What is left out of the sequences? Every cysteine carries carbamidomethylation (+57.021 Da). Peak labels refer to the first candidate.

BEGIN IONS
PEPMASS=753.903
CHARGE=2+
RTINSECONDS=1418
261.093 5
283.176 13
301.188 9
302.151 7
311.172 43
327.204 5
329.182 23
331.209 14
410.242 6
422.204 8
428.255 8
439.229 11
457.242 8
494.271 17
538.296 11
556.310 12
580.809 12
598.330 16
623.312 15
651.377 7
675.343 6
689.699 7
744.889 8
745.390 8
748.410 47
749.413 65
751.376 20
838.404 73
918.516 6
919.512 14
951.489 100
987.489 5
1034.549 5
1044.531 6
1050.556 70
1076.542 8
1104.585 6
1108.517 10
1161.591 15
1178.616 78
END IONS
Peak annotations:
331.209	y3 +GVR
494.271	y4 +Y
623.312	y5 +E
751.376	y6 +Q
838.404	y7 +S
951.489	y8 +L
1050.556	y9 +V
1178.616	y10 +Q
329.182	b4
457.242	b5 +Q
556.310	b6 +V
1161.591	y10-NH3
580.809	y10-H2O 2+
311.172	b4-H2O
439.229	b5-H2O
538.296	b6-H2O
651.377	b7-H2O
301.188	a4
744.889	p-H2O 2+
745.390	p-NH3 2+
327.204	VQV internal
Candidates:
- GATVQVLSQEYGVR (0.99)
Mods: none
Calculated monoisotopic mass: 1505.7838 Da
Backbone bonds with an ion: 8 of 13
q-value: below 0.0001
Species: Myxococcus xanthus
Measured neutral mass: 1505.791 Da

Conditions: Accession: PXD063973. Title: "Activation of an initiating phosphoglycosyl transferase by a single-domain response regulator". Species of origin: Myxococcus xanthus DK 1622. The protease here was trypsin. Note that the data were acquired on Orbitrap Exploris 480 with HCD fragmentation.